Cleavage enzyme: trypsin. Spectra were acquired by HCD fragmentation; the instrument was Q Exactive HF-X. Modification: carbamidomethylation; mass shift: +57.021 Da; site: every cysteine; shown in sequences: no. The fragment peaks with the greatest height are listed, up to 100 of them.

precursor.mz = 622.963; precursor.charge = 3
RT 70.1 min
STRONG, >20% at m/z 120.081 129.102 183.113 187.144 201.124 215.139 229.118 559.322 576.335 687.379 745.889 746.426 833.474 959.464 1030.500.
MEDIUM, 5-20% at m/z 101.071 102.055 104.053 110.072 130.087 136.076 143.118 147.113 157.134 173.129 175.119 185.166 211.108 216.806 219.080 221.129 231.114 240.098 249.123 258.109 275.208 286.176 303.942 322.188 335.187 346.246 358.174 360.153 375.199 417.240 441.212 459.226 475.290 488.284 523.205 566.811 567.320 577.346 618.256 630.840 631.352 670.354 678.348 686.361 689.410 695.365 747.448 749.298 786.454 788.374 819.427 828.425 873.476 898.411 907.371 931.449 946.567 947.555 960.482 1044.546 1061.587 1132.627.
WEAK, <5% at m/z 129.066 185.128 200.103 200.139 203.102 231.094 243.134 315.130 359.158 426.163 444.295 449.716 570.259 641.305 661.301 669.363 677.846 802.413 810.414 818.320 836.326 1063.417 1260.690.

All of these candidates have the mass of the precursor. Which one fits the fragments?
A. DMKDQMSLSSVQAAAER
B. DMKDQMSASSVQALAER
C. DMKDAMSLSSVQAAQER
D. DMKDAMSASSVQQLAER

Chosen: B (DMKDQMSASSVQALAER). Matched ions (b and y): 5 for A, 11 for B, 1 for C and 3 for D.

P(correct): 99%
Ions assigned:
y1 175.119
y3 375.199
y4 488.284
y5 559.322
y6 687.379
y7 786.454
y8 873.476
b5 618.256
b6 749.298
b7 836.326
b8 907.371
y3-NH3 358.174
y6-H2O 669.363
y6-NH3 670.354
y6-H2O^2+ 335.187
b7-H2O 818.320
b10-H2O 1063.417
a2 219.080
imm Q 101.071
imm E 102.055
imm M 104.053
Probably mixed in: EVFTEQADLSGITEAKK (3+, m/z 622.66): y1 147.113, b2 229.118, y2 275.208, y3 346.246, y4 475.290, y5 576.335, y8 833.474, y10 1061.587, y11 1132.627, y12 1260.690